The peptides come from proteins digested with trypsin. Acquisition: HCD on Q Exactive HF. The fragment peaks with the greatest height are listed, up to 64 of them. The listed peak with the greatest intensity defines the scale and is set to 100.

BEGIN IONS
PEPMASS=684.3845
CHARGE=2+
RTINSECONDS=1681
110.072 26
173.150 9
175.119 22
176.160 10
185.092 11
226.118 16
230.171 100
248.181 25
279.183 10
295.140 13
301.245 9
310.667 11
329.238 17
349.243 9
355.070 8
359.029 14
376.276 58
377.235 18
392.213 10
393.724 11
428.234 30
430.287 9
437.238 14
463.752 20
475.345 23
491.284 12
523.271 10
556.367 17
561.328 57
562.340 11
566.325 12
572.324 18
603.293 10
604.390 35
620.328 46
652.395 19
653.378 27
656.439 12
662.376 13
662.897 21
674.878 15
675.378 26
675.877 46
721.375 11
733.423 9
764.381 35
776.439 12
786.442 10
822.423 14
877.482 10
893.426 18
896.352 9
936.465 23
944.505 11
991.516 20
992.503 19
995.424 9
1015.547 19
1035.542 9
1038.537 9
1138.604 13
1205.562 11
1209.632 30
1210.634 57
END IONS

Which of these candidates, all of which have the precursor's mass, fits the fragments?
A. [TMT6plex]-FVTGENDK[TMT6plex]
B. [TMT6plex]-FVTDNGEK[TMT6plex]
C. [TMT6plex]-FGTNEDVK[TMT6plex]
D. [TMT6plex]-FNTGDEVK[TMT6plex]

D, namely [TMT6plex]-FNTGDEVK[TMT6plex].

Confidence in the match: 0.99
Peak identities: 376.276 = y1+; 475.345 = y2+; 604.390 = y3+; 776.439 = y5+; 877.482 = y6+; 991.516 = y7+; 377.235 = b1+; 491.284 = b2+; 764.381 = b5+; 893.426 = b6+; 992.503 = b7+; 349.243 = a1+; 675.378 = p-H2O++; 675.877 = p-NH3++; 230.171 = tag ion
Likely co-fragmented peptide: [TMT6plex]-LSMPQSAAVNTTPPHNR (3+), giving 175.119 = y1+; 430.287 = b2+; 561.328 = b3+; 620.328 = y5+; 721.375 = y6+; 786.442 = b5+; 822.423 = y7+; 936.465 = y8+; 1015.547 = b8+; 1035.542 = y9+